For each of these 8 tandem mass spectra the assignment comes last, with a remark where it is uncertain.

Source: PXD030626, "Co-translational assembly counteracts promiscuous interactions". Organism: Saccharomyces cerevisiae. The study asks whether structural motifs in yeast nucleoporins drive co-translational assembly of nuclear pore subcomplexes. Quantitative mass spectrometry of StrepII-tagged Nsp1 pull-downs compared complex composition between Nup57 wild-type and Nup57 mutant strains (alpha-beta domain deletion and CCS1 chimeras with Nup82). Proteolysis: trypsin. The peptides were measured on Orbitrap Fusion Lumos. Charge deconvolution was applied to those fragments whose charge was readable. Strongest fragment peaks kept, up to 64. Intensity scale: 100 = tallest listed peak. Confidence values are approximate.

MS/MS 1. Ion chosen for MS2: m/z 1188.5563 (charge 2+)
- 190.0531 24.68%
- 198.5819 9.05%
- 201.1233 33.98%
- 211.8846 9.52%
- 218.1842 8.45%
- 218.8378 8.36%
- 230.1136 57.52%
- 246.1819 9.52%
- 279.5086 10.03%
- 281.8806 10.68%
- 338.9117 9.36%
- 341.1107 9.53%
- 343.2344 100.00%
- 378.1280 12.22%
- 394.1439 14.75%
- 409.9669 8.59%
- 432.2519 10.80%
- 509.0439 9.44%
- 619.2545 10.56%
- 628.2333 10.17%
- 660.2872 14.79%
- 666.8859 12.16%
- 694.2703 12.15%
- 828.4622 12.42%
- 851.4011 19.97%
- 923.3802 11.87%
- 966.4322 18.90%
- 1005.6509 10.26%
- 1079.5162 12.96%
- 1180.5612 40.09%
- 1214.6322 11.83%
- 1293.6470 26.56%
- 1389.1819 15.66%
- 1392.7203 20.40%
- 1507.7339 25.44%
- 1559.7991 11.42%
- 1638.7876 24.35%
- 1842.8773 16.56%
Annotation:
394.1439,FMD internal
619.2545,PAGFMD internal
851.4011,y(7)
966.4322,y(8)
1079.5162,y(9)
1180.5612,y(10)
1293.6470,y(11)
1392.7203,y(12)
1507.7339,y(13)
1638.7876,y(14)
1842.8773,y(16)
Call: TTYPAGFMDVITLDATNENFR - 0.90
Order not fixed by the main ion series: T1-A5, G6-F7, A15-R21

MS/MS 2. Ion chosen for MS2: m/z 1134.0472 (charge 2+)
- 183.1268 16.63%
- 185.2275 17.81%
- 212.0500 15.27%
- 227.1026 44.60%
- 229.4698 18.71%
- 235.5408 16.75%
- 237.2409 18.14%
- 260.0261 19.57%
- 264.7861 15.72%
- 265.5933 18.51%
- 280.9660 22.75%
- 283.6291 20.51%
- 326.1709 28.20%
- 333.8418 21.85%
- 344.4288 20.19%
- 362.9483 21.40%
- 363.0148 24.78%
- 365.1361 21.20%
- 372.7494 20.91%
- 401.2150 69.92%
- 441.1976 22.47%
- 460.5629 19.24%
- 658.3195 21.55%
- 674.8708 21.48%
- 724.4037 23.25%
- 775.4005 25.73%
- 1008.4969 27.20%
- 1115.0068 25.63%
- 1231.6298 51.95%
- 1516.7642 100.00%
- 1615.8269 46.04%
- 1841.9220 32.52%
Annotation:
326.1709,PEV internal
401.2150,y(3)
441.1976,PEVN[Deamidated] internal
658.3195,y(6)
1231.6298,y(11)
1516.7642,y(14)
1615.8269,y(15)
1841.9220,y(17)
Call: DYFPEVN[Deamidated]GIVFLVDAADPER - 0.85
Order not fixed by the main ion series: D1-F3, P4-E5, N7-I9, V10-D14, A15-D17, P18-R20

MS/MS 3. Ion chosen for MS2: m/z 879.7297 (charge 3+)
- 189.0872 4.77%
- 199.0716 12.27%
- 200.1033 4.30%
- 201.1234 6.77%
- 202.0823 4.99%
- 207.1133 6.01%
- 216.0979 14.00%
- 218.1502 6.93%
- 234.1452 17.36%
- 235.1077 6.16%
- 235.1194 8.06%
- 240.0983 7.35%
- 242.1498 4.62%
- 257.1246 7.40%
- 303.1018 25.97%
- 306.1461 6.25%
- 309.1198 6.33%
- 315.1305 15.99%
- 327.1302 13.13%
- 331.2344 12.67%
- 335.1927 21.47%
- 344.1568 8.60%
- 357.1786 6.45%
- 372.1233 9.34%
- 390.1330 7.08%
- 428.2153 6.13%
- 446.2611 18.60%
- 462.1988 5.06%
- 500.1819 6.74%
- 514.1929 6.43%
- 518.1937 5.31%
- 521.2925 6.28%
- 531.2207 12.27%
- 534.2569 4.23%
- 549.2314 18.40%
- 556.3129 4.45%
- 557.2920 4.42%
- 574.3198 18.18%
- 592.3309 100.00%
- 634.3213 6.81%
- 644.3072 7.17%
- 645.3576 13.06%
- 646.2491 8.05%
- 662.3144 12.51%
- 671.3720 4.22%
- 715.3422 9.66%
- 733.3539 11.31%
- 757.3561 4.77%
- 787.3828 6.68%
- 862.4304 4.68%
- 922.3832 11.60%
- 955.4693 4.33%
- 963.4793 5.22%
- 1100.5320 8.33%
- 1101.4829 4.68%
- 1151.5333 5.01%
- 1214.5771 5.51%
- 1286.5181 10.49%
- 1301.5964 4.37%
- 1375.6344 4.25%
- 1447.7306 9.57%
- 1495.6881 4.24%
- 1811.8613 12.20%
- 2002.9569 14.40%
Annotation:
216.0979,GSA internal
234.1452,y(2)
335.1927,y(3)
344.1568,SQQ internal
521.2925,y(5)
574.3198,y(6)-H2O
592.3309,y(6)
644.3072,y(13)-NH3^2+
Call: M[Oxidation]ESQQLSN[Deamidated]YPHISHGSAC[Carbamidomethyl]ASVTSK via the M+1 peak - 0.35 / M[Oxidation]ESQ[Deamidated]QLSNYPHISHGSAC[Carbamidomethyl]ASVTSK via the M+1 peak - 0.10 / M[Oxidation]ESQQ[Deamidated]LSNYPHISHGSAC[Carbamidomethyl]ASVTSK via the M+1 peak - 0.10

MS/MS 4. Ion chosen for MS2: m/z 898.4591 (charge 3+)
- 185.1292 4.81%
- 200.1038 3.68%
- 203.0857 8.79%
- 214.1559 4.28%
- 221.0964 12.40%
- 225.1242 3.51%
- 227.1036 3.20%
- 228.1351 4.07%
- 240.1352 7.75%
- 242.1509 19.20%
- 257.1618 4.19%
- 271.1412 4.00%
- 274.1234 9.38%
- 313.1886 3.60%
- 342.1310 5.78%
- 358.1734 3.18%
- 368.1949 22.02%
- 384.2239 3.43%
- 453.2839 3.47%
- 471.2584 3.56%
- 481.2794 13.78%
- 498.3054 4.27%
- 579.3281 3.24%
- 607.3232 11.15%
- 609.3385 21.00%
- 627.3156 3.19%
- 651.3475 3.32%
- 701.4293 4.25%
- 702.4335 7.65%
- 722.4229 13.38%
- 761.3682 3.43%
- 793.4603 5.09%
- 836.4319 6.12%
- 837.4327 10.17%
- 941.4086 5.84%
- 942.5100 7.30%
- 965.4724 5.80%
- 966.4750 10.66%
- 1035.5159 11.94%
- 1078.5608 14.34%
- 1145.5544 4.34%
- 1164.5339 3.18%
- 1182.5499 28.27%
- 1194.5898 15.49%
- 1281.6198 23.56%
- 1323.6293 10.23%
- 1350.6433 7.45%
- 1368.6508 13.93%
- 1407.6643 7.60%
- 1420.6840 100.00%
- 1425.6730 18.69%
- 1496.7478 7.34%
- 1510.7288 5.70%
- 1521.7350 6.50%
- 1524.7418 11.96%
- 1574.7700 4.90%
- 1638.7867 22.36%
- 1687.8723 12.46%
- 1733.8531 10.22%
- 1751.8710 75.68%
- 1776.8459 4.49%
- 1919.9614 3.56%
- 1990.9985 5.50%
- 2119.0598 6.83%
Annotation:
185.1292,IA internal
200.1038,AQ internal
203.0857,y(2)-H2O
214.1559,a(2)
221.0964,y(2)
225.1242,b(2)-NH3
228.1351,QV internal
240.1352,PAA internal
242.1509,b(2)
271.1412,GVN internal
313.1886,AQL internal
358.1734,SGVN internal
368.1949,PAAQ internal
384.2239,GVNL internal
481.2794,PAAQL internal
579.3281,a(5)
607.3232,b(5)
609.3385,PAAQLQ internal
942.5100,y(9)
1035.5159,b(9)
1164.5339,b(10)-H2O
1182.5499,b(10)
1281.6198,b(11)
1350.6433,b(12)-H2O
1368.6508,b(12)
1407.6643,b(13)-H2O
1425.6730,b(13)
1496.7478,a(14)
1524.7418,b(14)
1638.7867,b(15)
1687.8723,b(16)-CH4SO
1733.8531,b(16)-H2O
1751.8710,b(16)
1919.9614,b(18)
1990.9985,b(19)
2119.0598,b(20)
Call: LQVEHPTTEM[Oxidation]VSGVNLPAAQLQIAM - 0.99
Order not fixed by the main ion series: L1-Q2, V3-H5, P6-E9, P17-A18, L21-I23, A24-M25

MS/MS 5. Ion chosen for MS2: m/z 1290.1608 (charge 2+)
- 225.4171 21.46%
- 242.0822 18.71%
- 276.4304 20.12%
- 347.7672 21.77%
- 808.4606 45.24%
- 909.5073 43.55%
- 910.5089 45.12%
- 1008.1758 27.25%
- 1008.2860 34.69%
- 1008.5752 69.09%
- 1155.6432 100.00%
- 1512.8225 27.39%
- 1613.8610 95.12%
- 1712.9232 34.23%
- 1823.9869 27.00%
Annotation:
808.4606,y(8)
909.5073,y(9)
910.5089,y(9) isotope
1008.5752,y(10)
1155.6432,y(11)
Call: LTSFDSSQVTENLFVTGFSTGVIK via the M+2 peak - 0.55

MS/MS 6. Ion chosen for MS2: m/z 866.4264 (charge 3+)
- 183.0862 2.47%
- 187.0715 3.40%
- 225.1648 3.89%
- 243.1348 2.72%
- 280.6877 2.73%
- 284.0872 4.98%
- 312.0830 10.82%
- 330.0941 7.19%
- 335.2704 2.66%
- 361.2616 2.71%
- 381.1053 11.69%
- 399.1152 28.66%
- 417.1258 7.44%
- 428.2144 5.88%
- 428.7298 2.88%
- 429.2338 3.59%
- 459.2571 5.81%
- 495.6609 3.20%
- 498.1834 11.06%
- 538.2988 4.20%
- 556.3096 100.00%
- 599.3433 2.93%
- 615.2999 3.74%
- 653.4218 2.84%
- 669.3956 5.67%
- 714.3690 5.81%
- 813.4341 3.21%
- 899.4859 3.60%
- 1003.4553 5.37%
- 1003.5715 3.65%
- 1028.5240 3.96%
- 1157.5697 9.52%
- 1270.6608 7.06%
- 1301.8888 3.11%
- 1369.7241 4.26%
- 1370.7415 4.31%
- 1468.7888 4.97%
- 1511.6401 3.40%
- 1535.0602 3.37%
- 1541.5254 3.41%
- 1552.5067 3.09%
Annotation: none
Call: unknown

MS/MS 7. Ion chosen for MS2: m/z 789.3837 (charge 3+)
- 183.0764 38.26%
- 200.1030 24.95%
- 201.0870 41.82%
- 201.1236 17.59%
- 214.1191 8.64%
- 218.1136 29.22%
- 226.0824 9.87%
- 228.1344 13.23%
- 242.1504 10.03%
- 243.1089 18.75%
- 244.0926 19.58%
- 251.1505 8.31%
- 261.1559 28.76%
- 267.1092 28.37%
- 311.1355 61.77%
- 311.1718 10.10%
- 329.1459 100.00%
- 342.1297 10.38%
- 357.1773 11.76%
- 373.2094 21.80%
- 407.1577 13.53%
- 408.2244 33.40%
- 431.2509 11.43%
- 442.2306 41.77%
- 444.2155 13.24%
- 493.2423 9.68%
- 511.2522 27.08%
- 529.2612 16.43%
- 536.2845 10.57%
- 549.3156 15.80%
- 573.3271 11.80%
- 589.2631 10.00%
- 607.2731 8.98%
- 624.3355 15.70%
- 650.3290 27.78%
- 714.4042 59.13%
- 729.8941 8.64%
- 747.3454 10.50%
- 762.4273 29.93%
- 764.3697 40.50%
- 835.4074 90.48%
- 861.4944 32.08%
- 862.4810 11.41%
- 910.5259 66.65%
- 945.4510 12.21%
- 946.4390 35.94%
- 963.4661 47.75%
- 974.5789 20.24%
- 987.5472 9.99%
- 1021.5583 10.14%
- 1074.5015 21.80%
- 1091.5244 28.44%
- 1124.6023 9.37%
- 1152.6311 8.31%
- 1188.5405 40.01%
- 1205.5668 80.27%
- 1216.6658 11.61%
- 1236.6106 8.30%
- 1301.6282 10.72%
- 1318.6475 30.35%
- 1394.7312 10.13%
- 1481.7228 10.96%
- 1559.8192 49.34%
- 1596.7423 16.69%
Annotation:
183.0764,b(2)-H2O
200.1030,AQ internal
201.0870,b(2)
201.1236,LS internal
228.1344,LN internal
242.1504,QL internal
243.1089,NQ internal
244.0926,QD internal
261.1559,y(2)
311.1355,b(3)-H2O
329.1459,b(3)
357.1773,LQD internal
407.1577,QDY internal
408.2244,y(3)
442.2306,b(4)
511.2522,b(5)-H2O
529.2612,b(5)
536.2845,y(4)
624.3355,b(6)-H2O
650.3290,y(5)
747.3454,y(6)-NH3
764.3697,y(6)
835.4074,y(7)
946.4390,y(8)-NH3
963.4661,y(8)
1074.5015,y(9)-NH3
1091.5244,y(9)
1188.5405,y(10)-NH3
1205.5668,y(10)
1301.6282,y(11)-NH3
1318.6475,y(11)
1481.7228,y(12)
1596.7423,y(13)
Call: [Formyl]-TAQLSLQDYLNQQANNQFNK - 0.90
Order not fixed by the main ion series: T1-A2, L6-Q7, N19-K20

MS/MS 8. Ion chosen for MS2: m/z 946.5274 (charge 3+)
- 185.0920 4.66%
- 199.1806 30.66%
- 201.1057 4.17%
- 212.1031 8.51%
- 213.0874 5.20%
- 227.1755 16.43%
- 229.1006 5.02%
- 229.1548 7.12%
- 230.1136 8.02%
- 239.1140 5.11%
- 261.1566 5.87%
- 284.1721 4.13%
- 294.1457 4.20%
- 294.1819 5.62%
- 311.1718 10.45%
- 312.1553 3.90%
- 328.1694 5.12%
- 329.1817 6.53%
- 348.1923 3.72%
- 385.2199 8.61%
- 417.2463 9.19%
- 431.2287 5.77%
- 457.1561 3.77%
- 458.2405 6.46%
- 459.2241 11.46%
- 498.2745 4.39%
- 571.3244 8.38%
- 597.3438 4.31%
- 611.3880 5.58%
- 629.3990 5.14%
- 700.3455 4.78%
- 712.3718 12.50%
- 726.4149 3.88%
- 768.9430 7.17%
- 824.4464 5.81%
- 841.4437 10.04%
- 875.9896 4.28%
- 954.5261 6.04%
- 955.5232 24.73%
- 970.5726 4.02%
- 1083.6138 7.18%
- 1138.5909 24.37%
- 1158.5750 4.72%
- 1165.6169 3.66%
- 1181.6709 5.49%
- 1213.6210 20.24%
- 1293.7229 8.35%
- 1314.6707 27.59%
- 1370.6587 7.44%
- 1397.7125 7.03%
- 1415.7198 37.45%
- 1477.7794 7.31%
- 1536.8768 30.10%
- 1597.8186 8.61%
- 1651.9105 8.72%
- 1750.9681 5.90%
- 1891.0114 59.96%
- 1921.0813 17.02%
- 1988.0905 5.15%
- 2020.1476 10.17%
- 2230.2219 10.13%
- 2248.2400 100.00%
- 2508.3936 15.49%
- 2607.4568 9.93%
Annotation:
201.1057,PM-CO internal
212.1031,b(2)-H2O
213.0874,b(2)-NH3
229.1006,PM internal
230.1136,b(2)
261.1566,y(2)
311.1718,b(3)-H2O
312.1553,b(3)-NH3
328.1694,PMV internal
329.1817,b(3)
348.1923,TVF internal
417.2463,y(4)
458.2405,b(4)-H2O
459.2241,b(4)-NH3
498.2745,PMVGL internal
571.3244,b(5)-H2O
597.3438,PMVGLV internal
629.3990,y(6)
726.4149,y(7)-H2O
768.9430,y(14)^2+
841.4437,y(8)-NH3
875.9896,y(16)^2+
955.5232,y(9)
1083.6138,y(10)
1536.8768,y(14)
1651.9105,y(15)
1750.9681,y(16)
1921.0813,y(18)
2020.1476,y(19)
2230.2219,y(21)-H2O
2248.2400,y(21)
2508.3936,y(23)
2607.4568,y(24)
Call: QTVFLPMVGLVDPDKLKPNDLVGVNK via the M+1 peak - 0.99
Order not fixed by the main ion series: Q1-T2, F4-L5, P6-M7, G9-L10, P13-L16, P18-D20, L21-V22, G23-V24, N25-K26